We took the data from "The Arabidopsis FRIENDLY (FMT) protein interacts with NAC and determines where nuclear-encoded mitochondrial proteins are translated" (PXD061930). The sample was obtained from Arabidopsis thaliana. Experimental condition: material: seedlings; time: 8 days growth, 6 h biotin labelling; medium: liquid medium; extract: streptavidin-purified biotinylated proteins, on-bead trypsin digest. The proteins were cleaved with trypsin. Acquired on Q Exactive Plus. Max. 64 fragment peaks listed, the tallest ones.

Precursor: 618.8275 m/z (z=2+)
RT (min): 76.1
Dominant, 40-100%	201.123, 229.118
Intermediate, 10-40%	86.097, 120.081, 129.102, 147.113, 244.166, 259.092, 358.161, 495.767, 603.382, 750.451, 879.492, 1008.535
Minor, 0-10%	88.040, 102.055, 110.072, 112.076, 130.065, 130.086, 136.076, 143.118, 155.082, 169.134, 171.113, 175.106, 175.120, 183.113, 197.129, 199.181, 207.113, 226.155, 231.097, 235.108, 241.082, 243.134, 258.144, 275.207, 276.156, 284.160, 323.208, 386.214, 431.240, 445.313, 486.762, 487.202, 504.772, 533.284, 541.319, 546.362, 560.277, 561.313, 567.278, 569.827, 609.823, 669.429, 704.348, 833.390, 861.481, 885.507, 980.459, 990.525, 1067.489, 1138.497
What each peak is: 86.10 (imm(L/I)) | 88.04 (a1) | 102.06 (imm(E)) | 120.08 (imm(F)) | 129.10 (y1-H2O) | 130.09 (y1-NH3) | 143.12 (internal GL-CO) | 147.11 (y1) | 171.11 (internal GL) | 201.12 (a2) | 229.12 (b2) | 231.10 (internal EE-CO) | 241.08 (internal EE-H2O) | 243.13 (internal LE) | 259.09 (internal EE) | 275.21 (y2) | 358.16 (b3) | 431.24 (y8-H2O++) | 445.31 (y4) | 487.20 (b4) | 495.77 (y9-H2O++) | 504.77 (y9++) | 546.36 (y5) | 561.31 (y10++) | 603.38 (y6) | 609.82 (p-H2O++) | 750.45 (y7) | 861.48 (y8-H2O) | 879.49 (y8) | 990.53 (y9-H2O) | 1008.54 (y9)
Interpretation: DLEEFGTGLKK [99%]
Calculated mass: 1235.6398 Da | Error: +0.5 ppm | Matched intensity: 76% | Cleavages seen: 9 of 10 | Neutral mass: 1235.640 Da | Residues whose order the peaks leave open: G8-L9